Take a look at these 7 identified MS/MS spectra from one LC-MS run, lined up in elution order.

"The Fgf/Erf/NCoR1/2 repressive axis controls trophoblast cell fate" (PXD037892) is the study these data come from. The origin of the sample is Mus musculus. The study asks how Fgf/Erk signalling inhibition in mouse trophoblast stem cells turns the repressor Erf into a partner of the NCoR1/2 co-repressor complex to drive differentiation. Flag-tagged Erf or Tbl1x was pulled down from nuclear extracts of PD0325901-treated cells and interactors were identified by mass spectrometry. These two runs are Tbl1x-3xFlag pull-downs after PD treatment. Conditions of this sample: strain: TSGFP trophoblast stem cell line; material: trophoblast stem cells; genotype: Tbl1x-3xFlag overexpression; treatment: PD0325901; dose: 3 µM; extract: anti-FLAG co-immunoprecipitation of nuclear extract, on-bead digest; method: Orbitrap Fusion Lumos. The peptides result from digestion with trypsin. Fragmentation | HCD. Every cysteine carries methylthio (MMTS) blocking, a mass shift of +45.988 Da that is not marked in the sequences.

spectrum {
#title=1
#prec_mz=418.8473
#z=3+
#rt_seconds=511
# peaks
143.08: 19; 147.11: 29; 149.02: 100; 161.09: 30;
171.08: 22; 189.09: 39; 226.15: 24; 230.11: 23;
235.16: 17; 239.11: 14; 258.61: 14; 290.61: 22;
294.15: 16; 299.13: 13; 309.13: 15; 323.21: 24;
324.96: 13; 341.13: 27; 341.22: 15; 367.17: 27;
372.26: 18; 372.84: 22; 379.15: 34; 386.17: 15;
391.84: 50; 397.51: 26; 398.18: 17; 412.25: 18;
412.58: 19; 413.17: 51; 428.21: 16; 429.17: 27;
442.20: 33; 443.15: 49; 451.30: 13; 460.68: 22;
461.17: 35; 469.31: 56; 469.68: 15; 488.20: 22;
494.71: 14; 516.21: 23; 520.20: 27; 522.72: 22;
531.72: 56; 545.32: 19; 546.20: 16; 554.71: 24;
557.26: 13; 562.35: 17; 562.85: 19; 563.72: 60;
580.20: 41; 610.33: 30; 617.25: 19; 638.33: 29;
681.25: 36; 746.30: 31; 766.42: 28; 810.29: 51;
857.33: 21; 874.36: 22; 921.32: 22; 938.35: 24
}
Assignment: KSTQETHCM(+15.99)K
Certainty: 99%
Other contenders: nothing close
Precursor error: -0.2 ppm; Bonds covered: 9 of 9; Source protein: E3 ubiquitin-protein ligase TRIM21 (Trim21, Q62191)
Identified fragments: 147.11 -> y(1), 258.61 -> y(4)-CH4SO^2, 290.61 -> y(4)^2, 294.15 -> y(2), 309.13 -> y(5)-CH4SO^2, 341.13 -> y(5)^2, 379.15 -> y(3)-CH4SO, 397.51 -> precursor-CH4SO^3, 398.18 -> b(7)-NH3^2, 413.17 -> precursor-NH3^3, 428.21 -> b(4)-NH3, 443.15 -> y(3), 460.68 -> y(7)-H2O^2, 461.17 -> y(7)-NH3^2, 469.68 -> y(7)^2, 488.20 -> y(8)-CH4SO^2, 516.21 -> y(4)-CH4SO, 520.20 -> y(8)^2, 531.72 -> y(9)-CH4SO^2, 546.20 -> b(9)-NH3^2, 554.71 -> b(9)^2, 557.26 -> b(5)-NH3, 563.72 -> y(9)^2, 580.20 -> y(4), 617.25 -> y(5)-CH4SO, 681.25 -> y(5), 746.30 -> y(6)-CH4SO, 810.29 -> y(6), 874.36 -> y(7)-CH4SO, 921.32 -> y(7)-NH3, 938.35 -> y(7)

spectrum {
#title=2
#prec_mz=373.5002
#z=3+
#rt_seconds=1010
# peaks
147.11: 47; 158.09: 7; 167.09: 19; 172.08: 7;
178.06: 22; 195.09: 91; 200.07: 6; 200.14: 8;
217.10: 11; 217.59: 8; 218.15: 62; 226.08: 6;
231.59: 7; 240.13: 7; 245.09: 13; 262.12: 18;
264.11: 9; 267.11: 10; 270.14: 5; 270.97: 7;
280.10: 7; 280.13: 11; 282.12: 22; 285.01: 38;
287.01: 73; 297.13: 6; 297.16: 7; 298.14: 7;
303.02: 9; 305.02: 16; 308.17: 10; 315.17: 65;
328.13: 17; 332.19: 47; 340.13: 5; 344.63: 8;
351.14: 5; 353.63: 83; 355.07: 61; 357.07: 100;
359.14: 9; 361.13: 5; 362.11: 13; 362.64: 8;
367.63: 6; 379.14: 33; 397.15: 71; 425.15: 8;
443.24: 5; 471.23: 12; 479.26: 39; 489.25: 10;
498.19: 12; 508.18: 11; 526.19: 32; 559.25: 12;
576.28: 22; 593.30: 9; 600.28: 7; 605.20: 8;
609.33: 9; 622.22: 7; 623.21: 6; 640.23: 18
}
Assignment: GHSDENFNAK
Certainty: 99%
Other contenders: nothing close
Precursor error: -0.1 ppm; Bonds covered: 8 of 9; Source protein: Probable helicase senataxin (Setx, A2AKX3)
Identified fragments: 147.11 -> y(1), 167.09 -> a(2), 195.09 -> b(2), 200.14 -> y(2)-H2O, 218.15 -> y(2), 240.13 -> y(4)^2, 262.12 -> int NF, 264.11 -> b(3)-H2O, 282.12 -> b(3), 297.16 -> y(5)^2, 315.17 -> y(3)-NH3, 332.19 -> y(3), 340.13 -> int HSD, 379.14 -> b(4)-H2O, 397.15 -> b(4), 479.26 -> y(4), 498.19 -> a(5), 508.18 -> b(5)-H2O, 526.19 -> b(5), 576.28 -> y(5)-NH3, 593.30 -> y(5), 622.22 -> b(6)-H2O, 623.21 -> b(6)-NH3, 640.23 -> b(6)

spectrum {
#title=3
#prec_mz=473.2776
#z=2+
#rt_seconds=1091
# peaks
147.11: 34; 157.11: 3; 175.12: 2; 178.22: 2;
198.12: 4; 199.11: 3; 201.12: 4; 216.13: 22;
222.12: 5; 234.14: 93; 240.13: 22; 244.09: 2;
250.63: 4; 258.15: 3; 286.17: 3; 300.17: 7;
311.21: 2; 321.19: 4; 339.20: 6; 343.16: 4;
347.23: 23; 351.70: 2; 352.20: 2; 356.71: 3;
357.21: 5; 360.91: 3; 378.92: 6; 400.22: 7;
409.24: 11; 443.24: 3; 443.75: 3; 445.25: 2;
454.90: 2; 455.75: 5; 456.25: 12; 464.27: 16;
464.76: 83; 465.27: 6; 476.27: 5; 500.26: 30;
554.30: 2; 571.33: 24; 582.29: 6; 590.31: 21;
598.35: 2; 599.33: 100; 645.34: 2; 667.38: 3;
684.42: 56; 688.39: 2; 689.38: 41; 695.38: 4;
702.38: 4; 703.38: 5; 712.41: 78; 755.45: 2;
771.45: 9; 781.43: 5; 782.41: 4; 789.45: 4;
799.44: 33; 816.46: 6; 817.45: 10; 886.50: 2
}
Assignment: RSAGAGVISK
Certainty: 99%
Other contenders: nothing close
Precursor error: +0.3 ppm; Bonds covered: 6 of 9; Source protein: 60S ribosomal export protein NMD3 (Nmd3, Q99L48)
Identified fragments: 147.11 -> y(1), 201.12 -> int IS, 216.13 -> y(2)-H2O, 222.12 -> b(5)^2, 234.14 -> y(2), 250.63 -> b(6)^2, 300.17 -> b(7)^2, 347.23 -> y(3), 356.71 -> b(8)^2, 400.22 -> b(9)^2, 443.24 -> b(5), 464.27 -> precursor-H2O^2, 500.26 -> b(6), 571.33 -> a(7), 582.29 -> b(7)-NH3, 599.33 -> b(7), 684.42 -> a(8), 695.38 -> b(8)-NH3, 712.41 -> b(8), 771.45 -> a(9), 781.43 -> b(9)-H2O, 782.41 -> b(9)-NH3, 789.45 -> y(9), 799.44 -> b(9)
Likely co-fragmented peptide: EKVNELSK, charge 2, m/z 473.76; its peaks: 258.15 -> b(2), 357.21 -> b(3), 476.27 -> y(4), 590.31 -> y(5), 689.38 -> y(6)

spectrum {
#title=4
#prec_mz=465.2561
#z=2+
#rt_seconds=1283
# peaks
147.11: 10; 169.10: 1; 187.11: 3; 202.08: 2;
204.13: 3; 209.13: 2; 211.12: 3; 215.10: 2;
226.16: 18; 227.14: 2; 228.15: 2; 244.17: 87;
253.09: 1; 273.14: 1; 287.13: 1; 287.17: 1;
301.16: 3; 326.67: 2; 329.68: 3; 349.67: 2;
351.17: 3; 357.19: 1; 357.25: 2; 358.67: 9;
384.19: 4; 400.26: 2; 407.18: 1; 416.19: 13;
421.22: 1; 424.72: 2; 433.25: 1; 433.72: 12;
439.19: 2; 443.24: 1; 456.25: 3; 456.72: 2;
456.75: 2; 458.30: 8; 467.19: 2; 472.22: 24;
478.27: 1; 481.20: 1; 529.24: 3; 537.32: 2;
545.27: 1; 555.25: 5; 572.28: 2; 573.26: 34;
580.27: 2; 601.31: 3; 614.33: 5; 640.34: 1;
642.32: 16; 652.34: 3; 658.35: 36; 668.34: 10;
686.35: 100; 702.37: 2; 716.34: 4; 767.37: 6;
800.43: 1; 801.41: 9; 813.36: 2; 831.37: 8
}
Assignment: AREDTLPK
Certainty: 99%
Other contenders: nothing close
Precursor error: -0.2 ppm; Bonds covered: 6 of 7; Source protein: Nuclear receptor corepressor 2 (Ncor2, Q9WU42)
Identified fragments: 147.11 -> y(1), 211.12 -> b(2)-NH3, 226.16 -> y(2)-H2O, 227.14 -> y(2)-NH3, 228.15 -> b(2), 244.17 -> y(2), 287.13 -> b(5)^2, 357.19 -> b(3), 357.25 -> y(3), 421.22 -> y(7)-NH3^2, 456.25 -> precursor-H2O^2, 456.75 -> precursor-NH3^2, 458.30 -> y(4), 472.22 -> b(4), 545.27 -> a(5), 555.25 -> b(5)-H2O, 573.26 -> b(5), 658.35 -> a(6), 668.34 -> b(6)-H2O, 686.35 -> b(6), 702.37 -> y(6)
Likely co-fragmented peptide: VDDHLM(+15.99)GK, charge 2, m/z 465.72; its peaks: 204.13 -> y(2), 215.10 -> b(2), 351.17 -> y(3), 467.19 -> b(4), 580.27 -> b(5), 601.31 -> y(5), 716.34 -> y(6), 831.37 -> y(7)

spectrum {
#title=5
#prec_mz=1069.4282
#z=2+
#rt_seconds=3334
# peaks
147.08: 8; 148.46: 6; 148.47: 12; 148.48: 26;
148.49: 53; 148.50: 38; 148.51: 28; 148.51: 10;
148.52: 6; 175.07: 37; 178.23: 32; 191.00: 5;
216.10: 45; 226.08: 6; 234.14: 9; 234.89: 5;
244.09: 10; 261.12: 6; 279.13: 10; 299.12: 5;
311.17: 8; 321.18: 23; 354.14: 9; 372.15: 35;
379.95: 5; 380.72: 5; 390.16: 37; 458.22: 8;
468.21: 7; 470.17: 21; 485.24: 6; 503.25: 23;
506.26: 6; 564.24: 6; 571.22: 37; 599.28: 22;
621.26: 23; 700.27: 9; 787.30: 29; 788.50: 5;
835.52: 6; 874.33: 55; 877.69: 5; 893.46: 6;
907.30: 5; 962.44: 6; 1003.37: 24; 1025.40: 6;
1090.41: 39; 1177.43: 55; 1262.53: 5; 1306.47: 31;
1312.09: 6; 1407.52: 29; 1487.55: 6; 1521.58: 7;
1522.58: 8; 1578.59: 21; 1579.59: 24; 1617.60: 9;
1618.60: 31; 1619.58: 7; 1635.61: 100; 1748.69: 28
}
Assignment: SSSQLGGNTESSESSETCSSK
Certainty: 99%
Other contenders: nothing close
Precursor error: -0.2 ppm; Bonds covered: 17 of 20; Source protein: CCR4-NOT transcription complex subunit 10 (Cnot10, Q8BH15)
Identified fragments: 147.08 -> a(2), 175.07 -> b(2), 216.10 -> int SQ, 234.14 -> y(2), 244.09 -> b(3)-H2O, 321.18 -> y(3), 372.15 -> b(4)-H2O, 390.16 -> b(4), 470.17 -> y(4), 485.24 -> b(5)-H2O, 503.25 -> b(5), 571.22 -> y(5), 599.28 -> b(7)-H2O, 700.27 -> y(6), 787.30 -> y(7), 874.33 -> y(8), 1003.37 -> y(9), 1090.41 -> y(10), 1177.43 -> y(11), 1306.47 -> y(12), 1407.52 -> y(13), 1521.58 -> y(14), 1522.58 -> y(14)+i, 1578.59 -> y(15), 1579.59 -> y(15)+i, 1617.60 -> y(16)-H2O, 1635.61 -> y(16), 1748.69 -> y(17)

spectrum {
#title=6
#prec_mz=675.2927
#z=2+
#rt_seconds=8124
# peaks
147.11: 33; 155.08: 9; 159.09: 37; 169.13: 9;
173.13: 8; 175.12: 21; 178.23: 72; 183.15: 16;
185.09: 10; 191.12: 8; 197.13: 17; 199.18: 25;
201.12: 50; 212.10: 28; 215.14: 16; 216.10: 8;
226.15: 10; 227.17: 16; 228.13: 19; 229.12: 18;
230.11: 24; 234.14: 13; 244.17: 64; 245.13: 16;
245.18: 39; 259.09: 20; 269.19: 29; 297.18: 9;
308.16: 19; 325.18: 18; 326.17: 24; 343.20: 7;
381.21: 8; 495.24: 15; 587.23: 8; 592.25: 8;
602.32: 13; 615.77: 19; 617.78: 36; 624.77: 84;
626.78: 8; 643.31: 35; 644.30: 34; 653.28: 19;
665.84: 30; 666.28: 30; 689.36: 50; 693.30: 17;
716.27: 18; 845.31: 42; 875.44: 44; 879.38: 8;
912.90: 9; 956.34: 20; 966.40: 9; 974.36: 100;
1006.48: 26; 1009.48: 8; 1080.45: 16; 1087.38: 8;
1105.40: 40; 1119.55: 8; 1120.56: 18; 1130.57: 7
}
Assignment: AAGEEEEEEMLI
Certainty: 90%
Other contenders: nothing close
Precursor error: +0.3 ppm; Bonds covered: 5 of 11; Source protein: Periodic tryptophan protein 2 homolog (Pwp2, Q8BU03)
Identified fragments: 227.17 -> y(2)-H2O, 245.18 -> y(2), 587.23 -> b(6), 666.28 -> precursor-H2O^2, 716.27 -> b(7), 845.31 -> b(8), 956.34 -> b(9)-H2O, 974.36 -> b(9), 1087.38 -> b(10)-H2O, 1105.40 -> b(10)

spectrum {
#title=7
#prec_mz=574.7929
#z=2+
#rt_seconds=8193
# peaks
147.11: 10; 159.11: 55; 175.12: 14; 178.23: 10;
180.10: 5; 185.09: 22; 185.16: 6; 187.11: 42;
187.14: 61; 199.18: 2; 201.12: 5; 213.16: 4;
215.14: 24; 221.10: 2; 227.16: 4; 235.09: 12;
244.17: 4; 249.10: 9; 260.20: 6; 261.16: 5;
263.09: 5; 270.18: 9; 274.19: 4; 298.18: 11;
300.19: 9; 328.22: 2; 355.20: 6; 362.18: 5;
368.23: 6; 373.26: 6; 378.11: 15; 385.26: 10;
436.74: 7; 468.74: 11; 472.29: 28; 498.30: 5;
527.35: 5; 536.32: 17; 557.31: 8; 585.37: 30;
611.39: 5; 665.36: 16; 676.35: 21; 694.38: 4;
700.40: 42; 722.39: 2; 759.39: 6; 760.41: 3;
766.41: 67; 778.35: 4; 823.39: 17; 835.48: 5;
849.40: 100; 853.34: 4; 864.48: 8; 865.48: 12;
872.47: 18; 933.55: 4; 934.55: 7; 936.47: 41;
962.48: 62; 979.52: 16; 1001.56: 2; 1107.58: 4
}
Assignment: SVICDISPLR
Certainty: 99%
Other contenders: nothing close
Precursor error: -1.5 ppm; Bonds covered: 7 of 9; Source protein: Transcription factor 20 (Tcf20, Q9EPQ8)
Identified fragments: 159.11 -> a(2), 175.12 -> y(1), 185.09 -> int SP, 185.16 -> int VI-CO, 187.11 -> b(2), 201.12 -> int IS, 213.16 -> int VI, 235.09 -> int IC-CO, 263.09 -> int IC, 298.18 -> int ISP, 300.19 -> b(3), 368.23 -> y(3)-NH3, 378.11 -> int ICD, 385.26 -> y(3), 472.29 -> y(4), 585.37 -> y(5), 700.40 -> y(6), 849.40 -> y(7), 962.48 -> y(8)